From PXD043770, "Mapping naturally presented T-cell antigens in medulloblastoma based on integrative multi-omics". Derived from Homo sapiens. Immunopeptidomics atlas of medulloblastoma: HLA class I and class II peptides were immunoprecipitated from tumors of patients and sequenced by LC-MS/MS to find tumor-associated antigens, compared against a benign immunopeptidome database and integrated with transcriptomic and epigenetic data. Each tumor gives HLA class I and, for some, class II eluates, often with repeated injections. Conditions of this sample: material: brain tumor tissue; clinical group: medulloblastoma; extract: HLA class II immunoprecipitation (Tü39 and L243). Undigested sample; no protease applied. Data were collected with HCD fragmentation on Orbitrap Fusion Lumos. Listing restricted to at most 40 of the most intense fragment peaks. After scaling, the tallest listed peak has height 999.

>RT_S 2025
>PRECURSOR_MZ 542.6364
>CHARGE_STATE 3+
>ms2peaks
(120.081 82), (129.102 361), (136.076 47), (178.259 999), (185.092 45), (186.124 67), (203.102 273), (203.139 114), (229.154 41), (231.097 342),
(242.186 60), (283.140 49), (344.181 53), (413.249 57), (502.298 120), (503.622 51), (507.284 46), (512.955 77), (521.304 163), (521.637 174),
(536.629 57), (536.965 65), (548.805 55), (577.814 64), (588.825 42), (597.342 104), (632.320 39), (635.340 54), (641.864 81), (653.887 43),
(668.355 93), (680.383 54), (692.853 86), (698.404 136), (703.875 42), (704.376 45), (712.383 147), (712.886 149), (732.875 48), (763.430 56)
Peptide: TELKYKM(+15.99)TINGKIA
Estimated confidence: almost certain, 99%
PTMs: oxidation on M7 | Chemical formula: C72H124N18O22S | Monoisotopic mass: 1624.8858 Da | Intensity explained: 48% | Cleavages seen: 7 of 13 | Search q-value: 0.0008 | Protein match: Disintegrin and metalloproteinase domain-containing protein 28 (ADAM28, Q9UKQ2)
Marked peaks:
231.097,b2
203.102,a2
521.637,precursor-CH4SO+++ isotope
521.304,precursor-CH4SO+++
712.886,b12++ isotope
712.383,b12++
698.404,y12++
502.298,y5
203.139,y2
641.864,y11++
536.965,precursor-NH3+++
577.814,y10++
536.629,precursor-H2O+++
413.249,int. INGK
763.430,b6
635.340,b5
344.181,b3
136.076,Y immonium
704.376,b12-NH3++ isotope
703.875,b12-NH3++